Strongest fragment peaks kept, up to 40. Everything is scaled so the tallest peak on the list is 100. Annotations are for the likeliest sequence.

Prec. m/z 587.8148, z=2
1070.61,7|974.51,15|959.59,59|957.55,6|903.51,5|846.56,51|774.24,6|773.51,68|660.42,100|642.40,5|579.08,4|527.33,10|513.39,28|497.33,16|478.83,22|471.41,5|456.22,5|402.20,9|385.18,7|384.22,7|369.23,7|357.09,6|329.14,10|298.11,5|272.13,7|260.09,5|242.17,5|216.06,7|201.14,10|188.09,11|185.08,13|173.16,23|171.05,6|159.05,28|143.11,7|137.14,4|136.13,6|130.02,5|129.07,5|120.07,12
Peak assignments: y1 +R(+10.01) 185.08, y2 +L 298.11, y3 +A 369.23, y4 +Q 497.33, y5 +Y 660.42, y6 +L 773.51, y7 +W 959.59, b2 +NT 216.06, b3 +W 402.20, y5-H2O 642.40, b3-H2O 384.22, a2 188.09, imm(Y) 136.13, imm(W) 159.05
First choice: NTWLYQALR(+10.01) (confidence 0.99)
Theoretical neutral mass: 1173.6170 Da; Precursor error: -1.7 ppm; Backbone bonds with an ion: 7 of 8; Neutral mass: 1173.615 Da; Order not shown by the fragments: N1-T2

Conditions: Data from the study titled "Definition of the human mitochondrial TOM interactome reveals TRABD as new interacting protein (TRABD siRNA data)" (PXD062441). Organism(s): Homo sapiens. enzyme=trypsin. Note that the data were acquired on Orbitrap Ascend with HCD fragmentation. Fragment masses are of low resolution, good to about 0.5 m/z.